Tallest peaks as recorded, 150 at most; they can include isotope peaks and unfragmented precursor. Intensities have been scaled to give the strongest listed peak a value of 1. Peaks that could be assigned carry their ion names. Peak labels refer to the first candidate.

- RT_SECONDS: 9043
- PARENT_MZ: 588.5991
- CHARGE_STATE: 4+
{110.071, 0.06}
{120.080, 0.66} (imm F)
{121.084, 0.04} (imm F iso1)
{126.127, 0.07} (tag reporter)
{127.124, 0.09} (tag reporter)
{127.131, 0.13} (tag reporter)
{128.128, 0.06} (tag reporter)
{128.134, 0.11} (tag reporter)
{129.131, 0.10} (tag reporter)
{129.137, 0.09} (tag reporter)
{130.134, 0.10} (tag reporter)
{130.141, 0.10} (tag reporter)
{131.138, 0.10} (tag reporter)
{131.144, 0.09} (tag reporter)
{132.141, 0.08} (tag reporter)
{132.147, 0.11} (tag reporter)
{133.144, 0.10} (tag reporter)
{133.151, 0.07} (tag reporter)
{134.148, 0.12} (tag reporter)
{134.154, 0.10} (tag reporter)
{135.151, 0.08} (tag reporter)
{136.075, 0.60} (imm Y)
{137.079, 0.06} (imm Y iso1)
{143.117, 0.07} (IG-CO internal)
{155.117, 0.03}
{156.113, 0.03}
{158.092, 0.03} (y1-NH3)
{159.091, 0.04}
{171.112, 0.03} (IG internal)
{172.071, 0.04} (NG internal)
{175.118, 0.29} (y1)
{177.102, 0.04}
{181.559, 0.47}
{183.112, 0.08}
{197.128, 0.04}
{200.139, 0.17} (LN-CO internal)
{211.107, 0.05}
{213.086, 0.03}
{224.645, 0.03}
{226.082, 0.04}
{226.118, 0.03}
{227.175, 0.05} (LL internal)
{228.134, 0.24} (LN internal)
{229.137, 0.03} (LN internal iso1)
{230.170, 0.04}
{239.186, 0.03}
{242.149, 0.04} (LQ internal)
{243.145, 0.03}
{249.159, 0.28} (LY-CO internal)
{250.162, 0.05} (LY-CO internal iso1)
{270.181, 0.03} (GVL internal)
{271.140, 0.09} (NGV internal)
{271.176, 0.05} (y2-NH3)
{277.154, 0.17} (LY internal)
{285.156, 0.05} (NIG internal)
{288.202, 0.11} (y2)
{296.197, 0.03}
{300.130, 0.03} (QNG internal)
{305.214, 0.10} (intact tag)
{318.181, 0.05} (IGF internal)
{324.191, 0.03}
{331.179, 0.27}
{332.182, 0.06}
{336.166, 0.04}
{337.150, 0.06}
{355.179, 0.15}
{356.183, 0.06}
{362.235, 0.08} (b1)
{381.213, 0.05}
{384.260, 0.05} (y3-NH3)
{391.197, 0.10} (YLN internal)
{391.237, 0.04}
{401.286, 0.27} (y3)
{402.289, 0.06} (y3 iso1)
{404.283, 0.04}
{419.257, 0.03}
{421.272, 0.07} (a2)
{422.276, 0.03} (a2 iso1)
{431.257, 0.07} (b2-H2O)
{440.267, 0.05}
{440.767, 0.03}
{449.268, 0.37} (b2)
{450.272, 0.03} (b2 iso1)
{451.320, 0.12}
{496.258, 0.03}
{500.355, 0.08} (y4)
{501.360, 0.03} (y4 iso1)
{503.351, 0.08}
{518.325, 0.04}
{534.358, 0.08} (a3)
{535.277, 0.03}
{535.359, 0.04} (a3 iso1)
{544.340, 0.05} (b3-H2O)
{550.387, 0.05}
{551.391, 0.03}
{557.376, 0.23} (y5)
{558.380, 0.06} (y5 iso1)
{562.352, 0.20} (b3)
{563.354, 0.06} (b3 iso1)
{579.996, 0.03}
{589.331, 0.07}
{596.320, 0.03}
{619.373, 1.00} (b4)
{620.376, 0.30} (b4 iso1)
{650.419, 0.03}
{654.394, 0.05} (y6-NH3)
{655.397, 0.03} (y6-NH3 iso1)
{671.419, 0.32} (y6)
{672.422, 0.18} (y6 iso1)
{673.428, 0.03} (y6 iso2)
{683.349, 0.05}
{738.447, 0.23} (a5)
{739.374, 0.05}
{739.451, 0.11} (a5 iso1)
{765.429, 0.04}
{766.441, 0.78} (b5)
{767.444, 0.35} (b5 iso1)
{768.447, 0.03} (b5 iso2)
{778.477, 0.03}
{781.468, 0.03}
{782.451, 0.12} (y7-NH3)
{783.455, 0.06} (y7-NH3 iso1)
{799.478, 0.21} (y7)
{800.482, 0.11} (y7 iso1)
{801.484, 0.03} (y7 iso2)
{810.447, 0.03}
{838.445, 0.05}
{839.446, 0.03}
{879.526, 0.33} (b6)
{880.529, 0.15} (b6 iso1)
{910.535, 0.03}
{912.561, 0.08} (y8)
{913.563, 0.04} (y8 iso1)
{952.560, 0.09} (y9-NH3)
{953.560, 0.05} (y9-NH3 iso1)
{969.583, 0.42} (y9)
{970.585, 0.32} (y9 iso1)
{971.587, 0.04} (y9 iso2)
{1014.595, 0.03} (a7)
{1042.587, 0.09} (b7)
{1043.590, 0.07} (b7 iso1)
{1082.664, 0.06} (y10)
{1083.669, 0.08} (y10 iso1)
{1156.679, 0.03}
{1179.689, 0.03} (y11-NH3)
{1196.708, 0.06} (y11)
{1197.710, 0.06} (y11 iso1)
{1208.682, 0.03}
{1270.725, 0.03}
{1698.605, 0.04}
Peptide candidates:
- [TMTpro]-GSIGFLYLNIGLQNGVLLR (99%)
Molecular formula: C103[13C]7H180N26[15N]2O28 | Theoretical neutral mass: 2350.3697 Da | Error: -1.0 ppm | Backbone bonds with an ion: 18 of 18 | Protein: Splicing factor 3B subunit 3 (SF3B3, Q15393) | Protein positions: 658-676 | Order not shown by the fragments: none

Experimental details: Organism(s): Homo sapiens. The study develops a plate-based, low-input, 18-plex TMT reactive cysteine profiling platform and uses it to screen electrophile libraries and covalent drugs for cysteine engagement in native human cell proteomes. Compound-treated lysates are labelled with a desthiobiotin iodoacetamide probe, multiplexed with TMT, enriched on streptavidin and analysed by LC-MS/MS. Recorded for this sample: strain: HEK293T; material: cell lysate; extract: DBIA-labelled cysteine peptides, streptavidin enrichment. The digestion used trypsin. Fragment spectra were generated by HCD and measured on Orbitrap Eclipse.